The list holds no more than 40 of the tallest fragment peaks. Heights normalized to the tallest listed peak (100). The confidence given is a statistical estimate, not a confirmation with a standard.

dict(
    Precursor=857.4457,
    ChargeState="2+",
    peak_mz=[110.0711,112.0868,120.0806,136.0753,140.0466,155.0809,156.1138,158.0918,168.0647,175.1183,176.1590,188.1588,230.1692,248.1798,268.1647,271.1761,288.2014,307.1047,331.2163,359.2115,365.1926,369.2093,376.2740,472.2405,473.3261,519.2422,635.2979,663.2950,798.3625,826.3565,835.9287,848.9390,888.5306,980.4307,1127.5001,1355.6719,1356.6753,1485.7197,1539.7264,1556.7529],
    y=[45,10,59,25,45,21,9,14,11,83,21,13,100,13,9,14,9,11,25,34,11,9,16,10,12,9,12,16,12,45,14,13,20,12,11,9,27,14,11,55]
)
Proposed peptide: [TMT6plex]-EC[Carbamidomethyl]GSYPGFVTVLR 99%
Modifications: a TMT 6/10/11-plex tag on the N-terminus and carbamidomethylation on C2
Chemical formula: C74[13C]4H121N18[15N]O22S
Mass error: +0.6 ppm
Share of listed intensity explained: 59%
Bond coverage: 8 of 12
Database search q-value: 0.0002
Peak annotations: 112.0868 [R-NH3 immonium], 120.0806 [F immonium], 136.0753 [Y immonium], 155.0809 [PG internal], 158.0918 [y1-NH3], 175.1183 [y1], 230.1692 [whole tag], 271.1761 [y2-NH3], 288.2014 [y2], 331.2163 [a1], 359.2115 [b1], 519.2422 [b2], 635.2979 [a4], 663.2950 [b4], 798.3625 [a5], 826.3565 [b5], 888.5306 [y8], 980.4307 [b7], 1127.5001 [b8], 1355.6719 [y12]

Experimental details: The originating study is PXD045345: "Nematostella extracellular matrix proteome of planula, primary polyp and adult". Species of origin: Nematostella vectensis. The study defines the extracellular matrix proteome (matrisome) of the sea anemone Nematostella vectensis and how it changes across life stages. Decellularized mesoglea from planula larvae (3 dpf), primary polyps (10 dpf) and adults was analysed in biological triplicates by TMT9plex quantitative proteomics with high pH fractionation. Experimental condition: material: decellularized mesoglea (extracellular matrix). Digestion enzyme: trypsin. These spectra were measured on Q Exactive.